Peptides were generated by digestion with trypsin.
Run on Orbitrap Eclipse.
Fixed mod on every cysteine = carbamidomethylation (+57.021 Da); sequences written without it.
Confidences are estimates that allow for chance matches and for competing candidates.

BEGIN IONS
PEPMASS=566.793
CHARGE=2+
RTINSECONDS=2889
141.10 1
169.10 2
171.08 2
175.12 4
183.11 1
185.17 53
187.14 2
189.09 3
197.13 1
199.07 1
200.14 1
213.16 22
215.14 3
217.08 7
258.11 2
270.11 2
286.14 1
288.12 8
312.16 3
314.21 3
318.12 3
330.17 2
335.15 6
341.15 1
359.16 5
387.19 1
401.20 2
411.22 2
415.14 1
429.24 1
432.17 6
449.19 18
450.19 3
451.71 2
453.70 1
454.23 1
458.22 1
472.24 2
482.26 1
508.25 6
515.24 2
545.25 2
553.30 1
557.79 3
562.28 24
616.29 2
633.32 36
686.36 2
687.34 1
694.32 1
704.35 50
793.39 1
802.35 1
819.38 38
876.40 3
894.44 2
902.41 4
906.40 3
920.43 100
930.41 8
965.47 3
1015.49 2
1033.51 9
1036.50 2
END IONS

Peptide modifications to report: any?
No, there is none to report.

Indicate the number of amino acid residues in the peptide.
10 residues.

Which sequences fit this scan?
#1 VLTDAAINCR | 0.99

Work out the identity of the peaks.
y1 175.12; y2 335.15; y3 449.19; y4 562.28; y5 633.32; y6 704.35; y7 819.38; y8 920.43; y9 1033.51; b2 213.16; b3 314.21; b4 429.24; y2-NH3 318.12; y3-NH3 432.17; y4-NH3 545.25; y5-NH3 616.29; y7-NH3 802.35; y8-H2O 902.41; y8-H2O 2+ 451.71; y9-H2O 1015.49; y9-H2O 2+ 508.25; b4-H2O 411.22; b5-H2O 482.26; b6-H2O 553.30; a2 185.17; p-H2O 2+ 557.79; int. LT-CO 187.14; int. TD-CO 189.09; int. LT-H2O 197.13; int. TD-H2O 199.07; int. LT 215.14; int. TD 217.08; int. DAA 258.11; int. TDA-H2O 270.11; int. TDA 288.12; int. LTD-H2O 312.16; int. LTD 330.17; int. TDAA 359.16; int. LTDA 401.20

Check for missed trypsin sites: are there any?
The peptide contains none.

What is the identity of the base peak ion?
The signal at m/z 920.43 is annotated y8: the last 8 residues (TDAAINCR), charge 1+.